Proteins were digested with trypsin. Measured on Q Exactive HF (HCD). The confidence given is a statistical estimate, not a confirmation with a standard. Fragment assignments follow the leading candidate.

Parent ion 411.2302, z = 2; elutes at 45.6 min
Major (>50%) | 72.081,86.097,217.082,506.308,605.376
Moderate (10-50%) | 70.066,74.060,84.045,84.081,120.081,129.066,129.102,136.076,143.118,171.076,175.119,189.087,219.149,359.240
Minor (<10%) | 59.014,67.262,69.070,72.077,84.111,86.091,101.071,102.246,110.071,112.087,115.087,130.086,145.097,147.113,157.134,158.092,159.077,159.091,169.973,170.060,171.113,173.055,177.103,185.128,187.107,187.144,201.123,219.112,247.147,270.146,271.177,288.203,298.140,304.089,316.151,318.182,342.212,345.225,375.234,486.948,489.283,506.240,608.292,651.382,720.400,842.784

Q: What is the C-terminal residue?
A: The residue is arginine (R).

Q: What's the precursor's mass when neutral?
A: M = (m/z − 1.00728) × 2 = 820.446 Da.

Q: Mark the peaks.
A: 72.081 = imm. V, 74.060 = a1, 86.097 = imm. L/I, 112.087 = imm. R-NH3, 120.081 = imm. F, 157.134 = internal-AL-CO, 158.092 = y1-NH3, 175.119 = y1, 185.128 = internal-AL, 189.087 = a2, 217.082 = b2, 219.112 = internal-FA, 271.177 = y2-NH3, 288.203 = y2, 298.140 = b3-H2O, 316.151 = b3, 318.182 = internal-VFA, 342.212 = y3-NH3, 359.240 = y3, 489.283 = y4-NH3, 506.308 = y4, 605.376 = y5, 720.400 = y6

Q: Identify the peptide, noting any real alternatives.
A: TDVFALR, probability 99%

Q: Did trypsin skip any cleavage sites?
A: The peptide contains none.

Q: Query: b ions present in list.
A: b2 and b3.

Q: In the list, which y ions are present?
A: y1, y2, y3, y4, y5 and y6.